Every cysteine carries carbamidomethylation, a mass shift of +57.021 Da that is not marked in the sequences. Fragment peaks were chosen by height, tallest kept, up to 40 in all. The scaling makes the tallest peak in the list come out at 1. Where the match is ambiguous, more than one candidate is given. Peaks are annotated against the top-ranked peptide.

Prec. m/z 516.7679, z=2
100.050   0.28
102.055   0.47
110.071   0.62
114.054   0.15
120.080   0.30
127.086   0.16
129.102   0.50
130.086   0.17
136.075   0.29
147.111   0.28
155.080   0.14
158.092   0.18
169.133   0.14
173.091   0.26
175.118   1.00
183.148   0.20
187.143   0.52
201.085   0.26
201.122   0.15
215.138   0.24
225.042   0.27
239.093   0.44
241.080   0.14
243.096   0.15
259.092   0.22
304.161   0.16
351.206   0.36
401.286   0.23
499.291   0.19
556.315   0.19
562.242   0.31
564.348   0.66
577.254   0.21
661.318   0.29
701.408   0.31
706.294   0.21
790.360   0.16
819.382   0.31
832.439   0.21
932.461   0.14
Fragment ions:
175.118 y1
401.286 y3
564.348 y4
701.408 y5
351.206 y5²⁺
832.439 y6
201.085 b2
158.092 y1-NH3
173.091 a2
102.055 immonium E
110.071 immonium H
136.075 immonium Y
Shortlist:
1) AEMHYILR	99%
Mods: none
Calculated monoisotopic mass: 1031.5222 Da
Intensity explained: 42%
Bond coverage: 5 of 7
Observed mass: 1031.521 Da
Order not fixed by the main ion series: A1-E2

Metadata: Peptides were produced with trypsin as the protease. Instrument = Q Exactive HF-X.